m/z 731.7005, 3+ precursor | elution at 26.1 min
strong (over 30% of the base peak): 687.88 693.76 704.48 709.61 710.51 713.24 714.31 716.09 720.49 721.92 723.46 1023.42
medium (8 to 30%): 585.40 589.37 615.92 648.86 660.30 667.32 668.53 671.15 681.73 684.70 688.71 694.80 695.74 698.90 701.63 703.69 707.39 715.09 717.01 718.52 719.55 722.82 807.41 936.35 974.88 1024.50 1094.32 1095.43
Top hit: DQKKTQEQLASEM[Oxidation]AELTAR
How sure: 0.90
PTMs: oxidation on M13; Formula: C89H153N27O35S; Calculated mass: 2192.0743 Da; Mass error: +2.4 ppm; Source protein: Moesin (Msn, P26041); Species: Mus musculus; Precursor neutral mass: 2192.080 Da; Order not fixed by the main ion series: D1-E7, Q8-L9, E15-R19
Annotated peaks:
693.76 → b12²⁺
1023.42 → y9
660.30 → y6
668.53 → y12²⁺
807.41 → y7
1024.50 → y9 13C
936.35 → y8
1094.32 → y10
1095.43 → y10 13C
589.37 → y5

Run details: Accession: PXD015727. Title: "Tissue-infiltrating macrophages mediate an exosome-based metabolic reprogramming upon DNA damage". Organism of origin: Mus musculus. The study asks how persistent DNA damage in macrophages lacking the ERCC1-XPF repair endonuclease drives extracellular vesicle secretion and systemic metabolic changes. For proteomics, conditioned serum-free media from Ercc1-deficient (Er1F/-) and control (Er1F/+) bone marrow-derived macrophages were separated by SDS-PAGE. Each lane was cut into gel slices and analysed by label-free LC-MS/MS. The sample: run type: fraction series; material: bone marrow-derived macrophage conditioned medium; medium: serum-free medium; time: 24 hours culture; extract: SDS-PAGE gel slices, in-gel trypsin digest. Proteins were cut into peptides with trypsin. Spectra were acquired on LTQ Orbitrap. MS2 resolution: low (0.5 m/z tolerance).